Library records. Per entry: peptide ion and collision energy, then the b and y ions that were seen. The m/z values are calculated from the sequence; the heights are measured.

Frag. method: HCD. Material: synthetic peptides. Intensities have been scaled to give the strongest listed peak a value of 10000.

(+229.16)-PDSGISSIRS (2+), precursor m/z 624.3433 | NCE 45
106.050;500 (y1)
262.151;1500 (y2)
375.235;1400 (y3)
442.250;6699 (b2)
462.267;1300 (y4)
529.282;1801 (b3)
549.299;900 (y5)
571.822;700 (b9^2)
586.303;10000 (b4)
662.383;400 (y6)
699.387;3899 (b5)
719.405;5601 (y7)
786.419;2800 (b6)
806.437;8101 (y8)
873.452;2400 (b7)
921.464;900 (y9)

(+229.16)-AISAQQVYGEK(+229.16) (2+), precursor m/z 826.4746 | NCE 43
301.207;10000 (b1)
376.276;3201 (y1)
414.291;3999 (b2)
501.323;3501 (b3)
505.318;800 (y2)
562.340;2400 (y3)
572.361;2000 (b4)
700.419;2100 (b5)
725.403;1899 (y4)
824.472;700 (y5)
828.478;2200 (b6)
927.546;500 (b7)
952.530;300 (y6)
1080.589;200 (y7)
1090.609;200 (b8)
1151.626;100 (y8)
1238.658;200 (y9)

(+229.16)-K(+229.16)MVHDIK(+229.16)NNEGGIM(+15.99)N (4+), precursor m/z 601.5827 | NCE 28
133.061;2800 (y1)
280.096;2600 (y2)
294.218;200 (b1^2)
357.212;200 (b5^3)
393.180;300 (y3)
409.272;200 (b3^2)
450.202;100 (y4)
477.802;200 (b4^2)
507.223;100 (y5)
513.993;800 (b7^3)
535.315;800 (b5^2)
552.007;400 (b8^3)
590.022;1100 (b9^3)
591.857;200 (b6^2)
633.036;2300 (b10^3)
652.043;1500 (b11^3)
671.050;8198 (b12^3)
708.745;10000 (b13^3)
757.757;3899 (b14^3)
1006.072;200 (b12^2)

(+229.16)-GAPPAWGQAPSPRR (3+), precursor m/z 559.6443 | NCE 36
175.119;3301 (y1)
214.640;500 (y3^2)
287.192;600 (b1)
306.682;2100 (y5^2)
342.201;1200 (y6^2)
358.229;5898 (b2)
406.230;600 (y7^2)
428.273;400 (y3)
434.741;1200 (y8^2)
455.282;1400 (b3)
515.305;300 (y4)
527.781;1100 (y9^2)
552.334;600 (b4)
563.299;100 (y10^2)
611.826;600 (y11^2)
612.358;3899 (y5)
623.371;10000 (b5)
660.352;2100 (y12^2)
683.395;1300 (y6)
695.871;400 (y13^2)
751.907;1200 (b13^2)
809.451;1300 (b6)
811.453;500 (y7)
866.472;1899 (b7)
868.475;1500 (y8)
994.531;800 (b8)
1054.554;400 (y9)
1065.568;600 (b9)
1125.591;200 (y10)
1222.644;300 (y11)

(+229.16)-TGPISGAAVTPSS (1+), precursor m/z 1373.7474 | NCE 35
290.135;1500 (y3)
331.218;4700 (b1)
388.239;5400 (b2)
391.182;900 (y4)
485.292;1500 (b3)
598.376;5498 (b4)
685.408;4099 (b5)
742.430;4900 (b6)
813.467;8398 (b7)
884.504;10000 (b8)
983.572;3601 (b9)
1084.620;800 (b10)

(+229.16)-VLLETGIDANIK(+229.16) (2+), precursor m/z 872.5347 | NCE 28
329.239;10000 (b1)
376.276;7202 (y1)
442.323;7500 (b2)
489.360;2100 (y2)
555.407;5498 (b3)
603.403;1700 (y3)
674.440;8599 (y4)
684.449;6201 (b4)
708.419;200 (y11^2)
785.497;3201 (b5)
789.467;3000 (y5)
842.518;2000 (b6)
902.551;1000 (y6)
955.603;1899 (b7)
959.572;2900 (y7)
1060.620;3501 (y8)
1070.630;3701 (b8)
1141.667;600 (b9)
1189.663;2600 (y9)
1255.710;1000 (b10)
1302.747;1801 (y10)
1368.794;1000 (b11)
1415.831;2100 (y11)

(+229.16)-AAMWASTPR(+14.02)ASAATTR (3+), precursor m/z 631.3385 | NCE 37
175.119;10000 (y1)
276.167;900 (y2)
301.207;4199 (b1)
372.244;4399 (b2)
448.251;1100 (y4)
472.767;2500 (y9^2)
503.285;9502 (b3)
519.289;1500 (y5)
523.291;900 (y10^2)
566.807;800 (y11^2)
602.326;2700 (y12^2)
606.321;4700 (y6)
608.329;1000 (b9^2)
677.358;7900 (y7)
687.364;1899 (b11^2)
689.364;6802 (b4)
695.365;2300 (y13^2)
722.882;3101 (b12^2)
758.401;5298 (b13^2)
760.401;5601 (b5)
760.886;3000 (y14^2)
796.404;4199 (y15^2)
808.924;4199 (b14^2)
847.433;5801 (b6)
859.448;4199 (b15^2)
948.481;2500 (b7)

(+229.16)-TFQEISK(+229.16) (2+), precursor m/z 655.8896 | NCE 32
331.218;8799 (b1)
376.276;8198 (y1)
463.308;10000 (y2)
478.286;5098 (b2)
576.392;8301 (y3)
606.345;6299 (b3)
705.434;6699 (y4)
735.387;9600 (b4)
833.493;6001 (y5)
848.472;6201 (b5)
935.504;3201 (b6)
980.561;9800 (y6)

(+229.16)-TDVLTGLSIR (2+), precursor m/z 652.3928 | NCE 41
175.119;8901 (y1)
288.203;1200 (y2)
331.218;1400 (b1)
375.235;900 (y3)
446.245;10000 (b2)
488.319;500 (y4)
545.313;7100 (b3)
646.388;1500 (y6)
658.397;4600 (b4)
759.445;3201 (b5)
816.466;6299 (b6)
858.541;7002 (y8)
929.551;2000 (b7)
973.568;1801 (y9)
1016.583;1300 (b8)

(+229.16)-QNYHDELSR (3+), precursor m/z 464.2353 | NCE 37
175.119;3201 (y1)
262.151;900 (y2)
358.229;3501 (b1)
375.235;1801 (y3)
378.685;2300 (y6^2)
386.701;600 (b4^2)
444.214;1700 (b5^2)
472.272;10000 (b2)
504.278;4099 (y4)
508.735;1100 (b6^2)
619.305;7700 (y5)
635.335;5298 (b3)
756.363;2300 (y6)
919.427;300 (y7)

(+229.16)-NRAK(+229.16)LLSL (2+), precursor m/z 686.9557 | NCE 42
132.102;1609 (y1)
219.134;2529 (y2)
344.213;5630 (b1)
464.808;6665 (b4^2)
500.314;9194 (b2)
521.350;10000 (b5^2)
571.351;5977 (b3)
577.892;8623 (b6^2)
621.408;4482 (b7^2)
802.560;1840 (y5)
873.597;3333 (y6)

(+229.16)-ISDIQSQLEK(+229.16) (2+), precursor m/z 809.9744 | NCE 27
343.254;5000 (b1)
376.276;5000 (y1)
505.318;3333 (y2)
545.313;10000 (b3)
618.402;1666 (y3)
658.397;3333 (b4)
786.456;3333 (b5)
833.493;3333 (y5)
961.552;3333 (y6)
1001.547;1666 (b7)
1074.636;6665 (y7)
1114.631;1666 (b8)
1243.673;3333 (b9)
1276.695;5000 (y9)

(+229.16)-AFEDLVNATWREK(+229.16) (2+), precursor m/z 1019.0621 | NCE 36
301.207;800 (b1)
376.276;700 (y1)
448.276;300 (b2)
505.318;200 (y2)
577.318;400 (b3)
661.419;100 (y3)
673.393;700 (y9^2)
692.345;1700 (b4)
730.907;100 (y10^2)
805.429;500 (b5)
847.499;200 (y4)
904.498;400 (b6)
948.546;200 (y5)
1019.584;10000 (y6)
1089.578;100 (b8)
1133.626;400 (y7)
1190.625;200 (b9)
1232.695;300 (y8)
1345.779;900 (y9)
1460.806;300 (y10)
1589.849;200 (y11)
1736.917;200 (y12)

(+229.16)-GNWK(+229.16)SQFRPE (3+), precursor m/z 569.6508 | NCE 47
148.060;500 (y1)
245.113;10000 (y2)
287.192;2900 (b1)
401.235;6499 (b2)
472.790;5200 (b4^2)
516.306;2500 (b5^2)
548.283;1801 (y4)
580.335;2800 (b6^2)
587.314;4099 (b3)
653.869;1600 (b7^2)
676.341;1100 (y5)
710.880;1600 (y9^2)
763.373;3799 (y6)
1120.631;900 (y7)